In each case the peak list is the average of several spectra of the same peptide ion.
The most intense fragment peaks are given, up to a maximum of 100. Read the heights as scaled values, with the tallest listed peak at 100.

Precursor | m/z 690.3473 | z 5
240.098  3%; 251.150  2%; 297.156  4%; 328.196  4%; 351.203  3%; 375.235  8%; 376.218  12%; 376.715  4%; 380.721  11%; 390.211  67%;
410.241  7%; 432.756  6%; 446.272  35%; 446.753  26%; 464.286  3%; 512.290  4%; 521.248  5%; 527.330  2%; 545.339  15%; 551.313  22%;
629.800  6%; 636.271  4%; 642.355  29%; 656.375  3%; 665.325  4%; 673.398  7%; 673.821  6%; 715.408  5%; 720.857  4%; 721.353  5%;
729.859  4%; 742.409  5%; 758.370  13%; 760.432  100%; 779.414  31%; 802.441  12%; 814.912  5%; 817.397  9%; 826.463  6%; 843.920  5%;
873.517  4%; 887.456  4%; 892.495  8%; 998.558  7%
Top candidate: QRQVMVYTHDSIGLGEDGPTHQPVEQVASLR, 90%
Formula: C147H235N45O49S
Share of listed intensity explained: 27%
Taxon: Escherichia coli
Order not fixed by the main ion series: Q1-V4, M5-V6, Y7-D10, S11-I12, G15-Q22, P23-V24, S29-R31
Ion assignments: 375.235 -> y3; 446.272 -> y4; 545.339 -> y5; 673.398 -> y6; 802.441 -> y7; 998.558 -> y9; 512.290 -> b4; 742.409 -> b6; 629.800 -> b10^2; 729.859 -> b12^2; 758.370 -> b13^2; 814.912 -> b14^2; 527.330 -> y5-H2O; 656.375 -> y6-NH3; 328.196 -> y6-H2O^2; 887.456 -> b7-H2O; 720.857 -> b12-H2O^2; 721.353 -> b12-NH3^2

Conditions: The sample analysed here came from Escherichia coli. Note that fragmentation was by HCD.